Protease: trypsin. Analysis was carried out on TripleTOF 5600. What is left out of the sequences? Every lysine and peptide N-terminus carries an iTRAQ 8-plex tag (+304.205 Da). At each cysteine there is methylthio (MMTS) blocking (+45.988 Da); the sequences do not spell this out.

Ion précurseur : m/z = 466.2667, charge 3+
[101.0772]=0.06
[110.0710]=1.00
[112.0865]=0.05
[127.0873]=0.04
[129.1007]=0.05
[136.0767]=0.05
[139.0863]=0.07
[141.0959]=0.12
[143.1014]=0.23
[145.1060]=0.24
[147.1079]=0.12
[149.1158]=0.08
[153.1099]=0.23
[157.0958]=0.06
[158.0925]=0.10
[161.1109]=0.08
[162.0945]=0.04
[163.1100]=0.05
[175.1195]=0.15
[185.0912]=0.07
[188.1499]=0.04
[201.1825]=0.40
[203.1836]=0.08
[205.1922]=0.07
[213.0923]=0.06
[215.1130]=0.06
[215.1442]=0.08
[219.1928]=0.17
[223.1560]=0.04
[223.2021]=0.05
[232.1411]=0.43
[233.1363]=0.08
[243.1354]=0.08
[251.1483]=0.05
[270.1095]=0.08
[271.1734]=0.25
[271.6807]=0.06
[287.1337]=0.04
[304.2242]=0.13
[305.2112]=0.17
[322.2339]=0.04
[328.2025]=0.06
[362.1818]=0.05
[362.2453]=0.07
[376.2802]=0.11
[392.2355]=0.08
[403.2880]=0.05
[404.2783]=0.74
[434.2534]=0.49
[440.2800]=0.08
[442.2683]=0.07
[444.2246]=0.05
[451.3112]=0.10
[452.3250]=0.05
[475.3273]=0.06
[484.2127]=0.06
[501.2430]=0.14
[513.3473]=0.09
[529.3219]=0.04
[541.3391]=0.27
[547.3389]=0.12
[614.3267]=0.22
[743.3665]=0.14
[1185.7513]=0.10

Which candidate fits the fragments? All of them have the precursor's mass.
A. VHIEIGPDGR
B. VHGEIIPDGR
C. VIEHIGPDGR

Answer A: VHIEIGPDGR. How many b and y ions match? 10 for A, 6 for B and 7 for C.

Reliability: almost certain, 99%
Annotation:
mz,ion
175.1195,y(1)
232.1411,y(2)
444.2246,y(4)
501.2430,y(5)
614.3267,y(6)
743.3665,y(7)
404.2783,b(1)
541.3391,b(2)
271.1734,b(2)^2
392.2355,b(4)^2
158.0925,y(1)-NH3
215.1130,y(2)-NH3
484.2127,y(5)-NH3
376.2802,a(1)
513.3473,a(2)
223.1560,internal HI-CO
243.1354,internal IE
251.1483,internal HI
270.1095,internal GPD
110.0710,immonium H
112.0865,immonium R-NH3
305.2112,tag ion